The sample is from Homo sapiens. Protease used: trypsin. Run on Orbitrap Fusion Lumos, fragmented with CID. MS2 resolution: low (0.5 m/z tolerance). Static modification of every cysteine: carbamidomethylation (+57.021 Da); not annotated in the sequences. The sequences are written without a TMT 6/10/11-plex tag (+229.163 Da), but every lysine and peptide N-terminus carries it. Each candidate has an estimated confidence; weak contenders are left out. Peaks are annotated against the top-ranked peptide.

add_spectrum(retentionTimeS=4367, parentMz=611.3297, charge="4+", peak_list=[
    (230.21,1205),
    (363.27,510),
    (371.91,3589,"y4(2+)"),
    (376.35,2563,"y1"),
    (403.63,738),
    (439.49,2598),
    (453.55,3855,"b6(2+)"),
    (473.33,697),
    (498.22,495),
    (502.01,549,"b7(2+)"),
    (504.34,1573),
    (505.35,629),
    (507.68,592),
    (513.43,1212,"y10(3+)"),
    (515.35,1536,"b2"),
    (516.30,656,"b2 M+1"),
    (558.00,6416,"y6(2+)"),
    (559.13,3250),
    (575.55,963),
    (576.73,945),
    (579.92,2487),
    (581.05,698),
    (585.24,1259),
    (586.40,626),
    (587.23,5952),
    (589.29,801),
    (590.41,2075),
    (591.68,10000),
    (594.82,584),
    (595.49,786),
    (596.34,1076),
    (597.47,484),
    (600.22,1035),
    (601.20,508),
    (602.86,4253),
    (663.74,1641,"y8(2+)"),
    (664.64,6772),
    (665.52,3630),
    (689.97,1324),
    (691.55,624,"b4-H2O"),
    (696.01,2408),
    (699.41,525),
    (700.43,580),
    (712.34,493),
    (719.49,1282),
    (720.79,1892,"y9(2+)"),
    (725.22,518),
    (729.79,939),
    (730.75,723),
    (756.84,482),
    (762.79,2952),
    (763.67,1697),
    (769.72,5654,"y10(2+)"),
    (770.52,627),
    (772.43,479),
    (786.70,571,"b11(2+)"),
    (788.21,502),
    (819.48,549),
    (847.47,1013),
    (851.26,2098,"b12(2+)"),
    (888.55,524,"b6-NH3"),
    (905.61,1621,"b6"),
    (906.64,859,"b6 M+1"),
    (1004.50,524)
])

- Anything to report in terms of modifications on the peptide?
  Yes (phosphorylation on Y11).

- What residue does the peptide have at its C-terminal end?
  Lysine, written K.

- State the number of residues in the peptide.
  Peptide length = 16 residues.

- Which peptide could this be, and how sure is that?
  ERPPPVPNPDY[Phospho]EPIRK
Conf.: 0.99

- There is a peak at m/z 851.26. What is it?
  Peak at m/z 851.26, assigned b12(2+): the first 12 residues (ERPPPVPNPDYE), charge 2+.

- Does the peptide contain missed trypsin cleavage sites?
  Number missed: 1, directly after R15.

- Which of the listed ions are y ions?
  y1, y4, y6, y8, y9 and y10.

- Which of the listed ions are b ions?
  b2, b6, b7, b11 and b12.